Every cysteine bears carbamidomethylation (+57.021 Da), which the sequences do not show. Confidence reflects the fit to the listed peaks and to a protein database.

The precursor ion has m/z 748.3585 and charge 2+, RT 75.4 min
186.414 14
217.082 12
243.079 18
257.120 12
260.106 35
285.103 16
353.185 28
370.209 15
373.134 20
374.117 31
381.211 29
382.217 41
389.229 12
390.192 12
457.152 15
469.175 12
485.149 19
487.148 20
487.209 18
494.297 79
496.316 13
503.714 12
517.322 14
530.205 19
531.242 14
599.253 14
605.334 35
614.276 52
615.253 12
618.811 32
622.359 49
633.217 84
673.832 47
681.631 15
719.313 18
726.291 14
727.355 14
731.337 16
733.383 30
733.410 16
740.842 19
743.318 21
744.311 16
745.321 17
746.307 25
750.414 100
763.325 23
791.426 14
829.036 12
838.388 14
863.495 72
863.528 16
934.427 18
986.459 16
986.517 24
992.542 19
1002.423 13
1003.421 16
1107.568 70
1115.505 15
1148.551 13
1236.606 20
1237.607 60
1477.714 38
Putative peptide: MQEDELQQIFSK
Assignment confidence: very high, 99%
Elemental formula: C64H102N16O23S | Error: +0.0 ppm | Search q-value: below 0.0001 | From protein: Uncharacterized RNA-binding protein C25G10.01 (SPAC25G10.01, Q10422) | Position in protein: 112-123 | Protein's organism: Schizosaccharomyces pombe | Observed mass: 1494.702 Da | Order not fixed by the main ion series: M1-Q2, F10-K12
Fragment assignments: 243.079 [b_2-NH3], 260.106 [b_2], 370.209 [int. LQQ], 373.134 [int. QED], 374.117 [int. EDE], 381.211 [y_3], 487.148 [b_4-NH3], 494.297 [y_4], 605.334 [y_5-NH3], 618.811 [y_10^2], 622.359 [y_5], 633.217 [b_5], 673.832 [y_11-H2O^2], 733.383 [y_6-NH3], 746.307 [b_6], 750.414 [y_6], 863.495 [y_7], 992.542 [y_8], 1002.423 [b_8], 1107.568 [y_9], 1115.505 [b_9], 1236.606 [y_10]

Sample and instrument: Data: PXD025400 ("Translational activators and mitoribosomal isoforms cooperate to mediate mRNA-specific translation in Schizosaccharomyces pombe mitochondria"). The sample was taken from Schizosaccharomyces pombe 927. Sample details: material: mitochondria; extract: anti-cMyc immunoprecipitate. Proteins were subjected to digestion with trypsin. Spectra from timsTOF Pro.